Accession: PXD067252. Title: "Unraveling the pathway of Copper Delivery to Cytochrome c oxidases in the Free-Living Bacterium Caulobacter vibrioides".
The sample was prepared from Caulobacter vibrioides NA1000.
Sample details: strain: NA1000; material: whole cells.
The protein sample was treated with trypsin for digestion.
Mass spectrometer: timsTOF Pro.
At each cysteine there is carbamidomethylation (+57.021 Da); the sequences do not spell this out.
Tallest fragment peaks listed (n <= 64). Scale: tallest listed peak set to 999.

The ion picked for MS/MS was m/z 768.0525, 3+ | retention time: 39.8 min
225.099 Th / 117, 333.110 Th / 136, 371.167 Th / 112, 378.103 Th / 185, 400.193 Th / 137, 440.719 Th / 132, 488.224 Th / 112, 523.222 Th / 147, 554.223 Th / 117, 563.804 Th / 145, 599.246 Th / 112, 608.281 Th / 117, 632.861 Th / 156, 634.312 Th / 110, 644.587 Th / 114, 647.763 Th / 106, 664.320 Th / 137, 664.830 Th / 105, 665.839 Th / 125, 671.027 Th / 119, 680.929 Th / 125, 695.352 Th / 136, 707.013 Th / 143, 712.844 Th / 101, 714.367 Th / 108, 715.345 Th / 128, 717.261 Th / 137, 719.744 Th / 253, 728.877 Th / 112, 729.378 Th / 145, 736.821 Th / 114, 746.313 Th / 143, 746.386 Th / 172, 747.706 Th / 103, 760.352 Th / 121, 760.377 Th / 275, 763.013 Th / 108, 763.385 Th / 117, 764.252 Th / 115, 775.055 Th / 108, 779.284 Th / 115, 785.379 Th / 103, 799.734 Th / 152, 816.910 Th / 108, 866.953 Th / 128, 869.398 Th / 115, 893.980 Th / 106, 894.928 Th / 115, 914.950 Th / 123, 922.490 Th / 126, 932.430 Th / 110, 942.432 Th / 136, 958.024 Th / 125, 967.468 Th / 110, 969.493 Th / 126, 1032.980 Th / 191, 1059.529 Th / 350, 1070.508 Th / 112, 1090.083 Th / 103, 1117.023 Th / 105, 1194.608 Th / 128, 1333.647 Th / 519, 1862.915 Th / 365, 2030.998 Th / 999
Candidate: ALSPATEIWGVEPAGFDETRR
Confidence in the match: probable, 90%
Mods: none
Chemical formula: C102H156N28O33
Precursor error: -1.4 ppm
Intensity explained: 30%
Source protein: Threo-3-hydroxyaspartate ammonia-lyase (CCNA_03203, A0A0H3CCI7)
Protein positions: 196-216
Peak labels: 440.719 = y7^2; 760.377 = y13^2; 816.910 = y14^2; 967.468 = y17^2; 969.493 = b9; 1059.529 = y19^2; 1333.647 = y12; 1862.915 = y16; 2030.998 = y18